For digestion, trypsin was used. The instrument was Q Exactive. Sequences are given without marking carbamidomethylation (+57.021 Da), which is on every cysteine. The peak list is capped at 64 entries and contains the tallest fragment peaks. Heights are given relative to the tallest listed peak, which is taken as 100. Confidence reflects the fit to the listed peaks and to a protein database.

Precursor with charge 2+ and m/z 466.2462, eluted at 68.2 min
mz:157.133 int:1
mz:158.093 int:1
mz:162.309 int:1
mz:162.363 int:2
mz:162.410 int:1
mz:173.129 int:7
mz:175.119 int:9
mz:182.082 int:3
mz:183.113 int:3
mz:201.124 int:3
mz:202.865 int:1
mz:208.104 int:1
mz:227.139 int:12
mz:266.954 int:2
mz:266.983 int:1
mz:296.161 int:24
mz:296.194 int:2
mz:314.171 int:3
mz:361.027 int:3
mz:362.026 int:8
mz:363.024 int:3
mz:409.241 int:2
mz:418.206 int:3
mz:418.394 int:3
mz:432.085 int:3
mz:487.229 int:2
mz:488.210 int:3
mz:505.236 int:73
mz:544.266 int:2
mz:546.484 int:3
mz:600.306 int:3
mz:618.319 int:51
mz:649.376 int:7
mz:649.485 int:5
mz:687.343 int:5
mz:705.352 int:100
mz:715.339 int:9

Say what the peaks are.
175.119  y1
418.206  y3
505.236  y4
618.319  y5
705.352  y6
227.139  b2
314.171  b3
158.093  y1-NH3
487.229  y4-H2O
488.210  y4-NH3
600.306  y5-H2O
687.343  y6-H2O
296.161  b3-H2O
409.241  b4-H2O
173.129  int LS-CO
183.113  int LS-H2O
201.124  int LS

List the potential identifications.
[Acetyl]-ALSLSQDR - 99%

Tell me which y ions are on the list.
y1, y3, y4, y5 and y6.